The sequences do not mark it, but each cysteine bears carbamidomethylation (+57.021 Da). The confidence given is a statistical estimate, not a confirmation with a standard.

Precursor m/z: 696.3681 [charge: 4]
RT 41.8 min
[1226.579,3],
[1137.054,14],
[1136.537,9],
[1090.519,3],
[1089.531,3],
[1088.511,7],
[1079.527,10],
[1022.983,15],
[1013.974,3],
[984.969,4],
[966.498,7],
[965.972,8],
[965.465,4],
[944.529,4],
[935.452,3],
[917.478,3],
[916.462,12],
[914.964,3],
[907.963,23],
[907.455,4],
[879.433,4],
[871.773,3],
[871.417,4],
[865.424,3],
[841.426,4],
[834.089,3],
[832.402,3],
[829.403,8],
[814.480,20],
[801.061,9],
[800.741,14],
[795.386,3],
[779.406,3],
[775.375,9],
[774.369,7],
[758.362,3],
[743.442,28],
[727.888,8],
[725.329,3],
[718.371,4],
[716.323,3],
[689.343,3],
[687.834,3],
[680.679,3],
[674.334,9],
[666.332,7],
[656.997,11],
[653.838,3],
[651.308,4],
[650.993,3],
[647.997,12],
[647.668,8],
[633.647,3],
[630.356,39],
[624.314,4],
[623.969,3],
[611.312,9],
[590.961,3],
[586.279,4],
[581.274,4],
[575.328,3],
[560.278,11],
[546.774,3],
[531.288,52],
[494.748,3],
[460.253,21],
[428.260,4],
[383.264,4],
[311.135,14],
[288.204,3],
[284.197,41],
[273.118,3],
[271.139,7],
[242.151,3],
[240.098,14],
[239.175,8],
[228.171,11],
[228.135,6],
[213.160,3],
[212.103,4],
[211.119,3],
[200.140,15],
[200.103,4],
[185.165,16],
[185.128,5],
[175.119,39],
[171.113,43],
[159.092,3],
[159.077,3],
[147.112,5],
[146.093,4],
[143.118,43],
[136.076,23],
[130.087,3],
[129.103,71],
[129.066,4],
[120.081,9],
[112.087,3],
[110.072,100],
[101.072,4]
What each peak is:
- 175.119: y1
- 460.253: y4
- 531.288: y5
- 630.356: y6
- 743.442: y7
- 814.480: y8
- 727.888: y13^2
- 907.963: y17^2
- 965.465: y18^2
- 1022.983: y19^2
- 1079.527: y20^2
- 1136.537: y21^2
- 800.741: y22^3
- 653.838: y24^4
- 171.113: b2
- 284.197: b3
- 383.264: b4
- 916.462: b17^2
- 611.312: b17^3
- 656.997: b18^3
- 680.679: b19^3
- 718.371: b20^3
- 273.118: y2-NH3
- 1013.974: y19-H2O^2
- 907.455: b17-H2O^2
- 143.118: a2
- 101.072: internal AG-CO
- 129.066: internal AG
- 159.077: internal GT
- 185.128: internal AL
- 185.165: internal VI-CO
- 200.140: internal NI-CO
- 213.160: internal VI
- 228.135: internal NI
- 228.171: internal VK
- 242.151: internal AGI
- 110.072: immonium H
- 112.087: immonium R-NH3
- 136.076: immonium Y
- 965.972: y18^2+i
Match: AVIVKNIDDGTSDRPYSHALVAGIDR (confidence 99%)
Formula: C120H196N36O40; Theoretical neutral mass: 2781.4410 Da; Bond coverage: 16 of 25; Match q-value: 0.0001; Organism: Homo sapiens; Precursor neutral mass: 2781.443 Da; Order not shown by the fragments: A1-V2, G10-D13, R14-S17, G23-D25

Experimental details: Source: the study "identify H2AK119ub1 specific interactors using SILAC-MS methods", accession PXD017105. The sample was obtained from Homo sapiens. Experimental condition: strain: HEK293T; material: nuclear extract pull-down; extract: mononucleosome pull-down, in-gel digest; bait: H2AK119ub1 mononucleosome and unmodified H2A mononucleosome mixed. The proteins had been digested by trypsin. Recorded with HCD fragmentation (instrument: Q Exactive).